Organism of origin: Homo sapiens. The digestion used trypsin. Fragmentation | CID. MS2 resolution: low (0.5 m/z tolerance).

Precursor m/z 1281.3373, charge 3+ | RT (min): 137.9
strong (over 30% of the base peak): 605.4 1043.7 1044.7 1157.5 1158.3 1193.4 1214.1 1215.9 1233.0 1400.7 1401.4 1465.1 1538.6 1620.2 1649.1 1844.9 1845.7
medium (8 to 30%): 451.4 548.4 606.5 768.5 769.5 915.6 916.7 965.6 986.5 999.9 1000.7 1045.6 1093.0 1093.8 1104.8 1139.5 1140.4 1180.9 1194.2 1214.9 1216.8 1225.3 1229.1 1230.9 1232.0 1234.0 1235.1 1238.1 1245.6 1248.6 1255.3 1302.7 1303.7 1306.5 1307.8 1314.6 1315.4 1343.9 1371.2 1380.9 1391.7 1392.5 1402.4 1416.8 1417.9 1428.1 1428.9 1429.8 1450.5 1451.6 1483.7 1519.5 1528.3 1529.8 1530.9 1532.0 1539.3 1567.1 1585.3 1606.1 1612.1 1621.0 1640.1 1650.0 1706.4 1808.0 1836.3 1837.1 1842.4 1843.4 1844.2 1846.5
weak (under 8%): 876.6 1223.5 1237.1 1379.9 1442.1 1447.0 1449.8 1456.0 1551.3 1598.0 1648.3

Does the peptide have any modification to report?
Yes, the following: a TMTpro tag on the N-terminus, a TMTpro tag on K12 and a TMTpro tag on K26.

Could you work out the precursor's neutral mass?
3840.990 Da; that is (m/z − 1.00728) times 3.

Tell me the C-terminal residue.
Lysine (K).

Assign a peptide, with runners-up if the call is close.
[+304.2071]-QLENSLNEFGEK[+304.2071]WELNSGDGAFYGPK[+304.2071] 0.99

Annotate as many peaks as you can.
451.4 (y1), 548.4 (y2), 605.4 (y3), 768.5 (y4), 915.6 (y5), 986.5 (y6), 1043.7 (y7), 1215.9 (y9), 1302.7 (y10), 1416.8 (y11), 1529.8 (y12), 1844.9 (y14), 1139.5 (y15 2+), 1483.7 (y21 2+), 1649.1 (y24 2+), 876.6 (b5), 1379.9 (b9), 999.9 (b12 2+), 1093.0 (b13 2+), 1157.5 (b14 2+), 1214.1 (b15 2+), 1314.6 (b17 2+), 1400.7 (b19 2+), 1648.3 (b24 2+), 606.5 (y3 isotope), 769.5 (y4 isotope), 1044.7 (y7 isotope), 1216.8 (y9 isotope), 1417.9 (y11 isotope)

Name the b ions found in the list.
b5, b9, b12, b13, b14, b15, b17, b19 and b24.

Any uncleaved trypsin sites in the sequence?
1 (after K12).